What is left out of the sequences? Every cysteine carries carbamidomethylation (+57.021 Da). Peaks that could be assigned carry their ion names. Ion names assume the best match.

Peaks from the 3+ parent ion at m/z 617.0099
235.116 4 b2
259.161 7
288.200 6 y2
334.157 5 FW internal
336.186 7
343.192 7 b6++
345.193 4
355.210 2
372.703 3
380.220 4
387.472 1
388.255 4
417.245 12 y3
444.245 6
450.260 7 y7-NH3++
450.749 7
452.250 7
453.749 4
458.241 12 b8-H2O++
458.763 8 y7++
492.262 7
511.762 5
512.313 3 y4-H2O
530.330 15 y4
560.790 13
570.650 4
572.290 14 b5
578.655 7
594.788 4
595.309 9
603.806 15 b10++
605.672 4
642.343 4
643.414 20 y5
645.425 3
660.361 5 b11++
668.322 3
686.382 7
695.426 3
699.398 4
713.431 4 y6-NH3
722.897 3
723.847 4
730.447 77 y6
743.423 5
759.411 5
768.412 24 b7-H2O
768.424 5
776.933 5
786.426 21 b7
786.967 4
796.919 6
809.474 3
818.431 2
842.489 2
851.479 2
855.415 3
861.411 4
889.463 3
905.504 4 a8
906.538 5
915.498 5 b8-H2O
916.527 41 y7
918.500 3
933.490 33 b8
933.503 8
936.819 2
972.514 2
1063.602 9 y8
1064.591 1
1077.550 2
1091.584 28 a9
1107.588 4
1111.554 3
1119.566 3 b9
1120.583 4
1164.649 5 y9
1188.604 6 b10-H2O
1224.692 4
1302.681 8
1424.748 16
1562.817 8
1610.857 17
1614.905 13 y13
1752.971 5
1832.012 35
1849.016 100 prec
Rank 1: PHLSHLTFWSLLELR [0.99]
Mass error: +1.7 ppm
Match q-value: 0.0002
Protein: Band 3 anion transport protein (SLC4A1, P02730)
Residues: 97-111
Observed mass: 1848.008 Da

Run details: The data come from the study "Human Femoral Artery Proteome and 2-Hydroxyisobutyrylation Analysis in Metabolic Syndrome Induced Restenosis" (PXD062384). The sample material stems from Homo sapiens. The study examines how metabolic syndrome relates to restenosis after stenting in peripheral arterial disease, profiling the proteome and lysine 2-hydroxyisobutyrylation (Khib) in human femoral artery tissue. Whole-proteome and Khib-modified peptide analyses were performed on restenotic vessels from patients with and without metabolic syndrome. Protease: trypsin. Analysis was carried out on timsTOF Pro. Where isotope peaks gave a fragment's charge, it was converted to its singly charged m/z.